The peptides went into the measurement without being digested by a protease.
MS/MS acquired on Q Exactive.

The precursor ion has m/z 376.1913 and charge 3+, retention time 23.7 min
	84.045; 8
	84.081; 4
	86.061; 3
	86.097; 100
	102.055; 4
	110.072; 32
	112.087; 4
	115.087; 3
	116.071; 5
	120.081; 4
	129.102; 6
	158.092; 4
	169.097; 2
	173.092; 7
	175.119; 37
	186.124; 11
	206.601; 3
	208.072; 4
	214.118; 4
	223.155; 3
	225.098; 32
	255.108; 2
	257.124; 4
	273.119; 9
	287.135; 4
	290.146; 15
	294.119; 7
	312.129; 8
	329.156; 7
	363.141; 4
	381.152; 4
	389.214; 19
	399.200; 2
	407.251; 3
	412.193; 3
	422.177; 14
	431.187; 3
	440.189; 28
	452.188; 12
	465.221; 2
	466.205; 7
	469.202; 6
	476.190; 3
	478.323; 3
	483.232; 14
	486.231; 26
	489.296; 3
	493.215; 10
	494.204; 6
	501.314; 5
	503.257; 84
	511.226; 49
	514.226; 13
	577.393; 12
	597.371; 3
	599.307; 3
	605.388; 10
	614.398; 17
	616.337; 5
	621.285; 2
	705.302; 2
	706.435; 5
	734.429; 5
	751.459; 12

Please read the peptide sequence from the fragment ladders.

Precursor: m/z 376.1913; charge: 3+; neutral mass: 1125.552 Da.

For the y series, read from the C-terminus and start from water plus a proton (19.018):
y1 175.119: +156.101 = R
y2 290.146: +115.027 = D
y3 389.214: +99.068 = V
y4 503.257: +114.043 = N
y5 616.337: +113.080 = L/I
Taking the last y ion from MH+ leaves 510.22 = a gap that this step does not resolve

In the b series, reading runs from the N-terminus and begins at a proton (1.007):
b2 225.098: +224.091 = possibly H + S
b3 312.129: +87.031 = S
b4 440.189: +128.060 = Q
b5 511.226: +71.037 = A

Combined: {224.091}SQALNVDR. These steps give only the mass of each gap. Any L could be I.

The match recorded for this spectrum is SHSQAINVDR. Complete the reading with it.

224.091 = SH (calculated 224.091)
Peptide mass: 1125.553 Da (calculated).

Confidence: secure, 99%
Ion assignments: 84.045 Imm-Q-NH3; 86.097 Imm-L/I; 110.072 Imm-H; 112.087 Imm-R-NH3; 158.092 y1-NH3; 175.119 y1; 186.124 int(NV-CO); 214.118 int(NV); 225.098 b2; 273.119 y2-NH3; 287.135 int(SQA); 290.146 y2; 294.119 b3-H2O; 312.129 b3; 389.214 y3; 412.193 a4; 422.177 b4-H2O; 440.189 b4; 483.232 a5; 486.231 y4-NH3; 493.215 b5-H2O; 494.204 b5-NH3; 503.257 y4; 511.226 b5; 616.337 y5